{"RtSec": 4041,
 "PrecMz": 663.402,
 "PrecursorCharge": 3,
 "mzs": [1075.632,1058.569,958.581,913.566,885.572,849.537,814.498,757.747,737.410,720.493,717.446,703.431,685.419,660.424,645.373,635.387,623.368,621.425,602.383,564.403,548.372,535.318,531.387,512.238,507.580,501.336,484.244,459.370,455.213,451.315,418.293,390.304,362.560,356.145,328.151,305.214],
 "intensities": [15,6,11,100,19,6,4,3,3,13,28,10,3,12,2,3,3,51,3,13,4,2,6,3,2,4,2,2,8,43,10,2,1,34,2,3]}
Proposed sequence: [TMTpro]-LLEGPVPEEVGLK[TMTpro] (confidence 99%)
From protein: Protein AHNAK2 (AHNAK2, Q8IVF2)
Observed mass: 1987.184 Da
Identified fragments: 305.214 = intact tag | 356.145 = int(PEE) | 390.304 = a_1 | 418.293 = b_1 | 451.315 = y_1 | 455.213 = int(VPEE) | 512.238 = int(PEEVG) | 531.387 = b_2 | 564.403 = y_2 | 621.425 = y_3 | 660.424 = b_3 | 717.446 = b_4 | 720.493 = y_4 | 814.498 = b_5 | 849.537 = y_5 | 885.572 = a_6 | 913.566 = b_6 | 1075.632 = y_7

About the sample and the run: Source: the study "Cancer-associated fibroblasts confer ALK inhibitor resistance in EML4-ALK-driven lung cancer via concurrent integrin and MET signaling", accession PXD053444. This sample is of Homo sapiens origin. The sample: run type: fraction series; extract: whole proteome (no phospho-enrichment); tmt channels: vehicle (DMSO) or ALK inhibitor (AL1), monoculture or coculture with fibroblasts, 4 replicates each; fraction: 14. The peptides result from digestion with trypsin. The mass spectrometer used for acquisition was Q Exactive.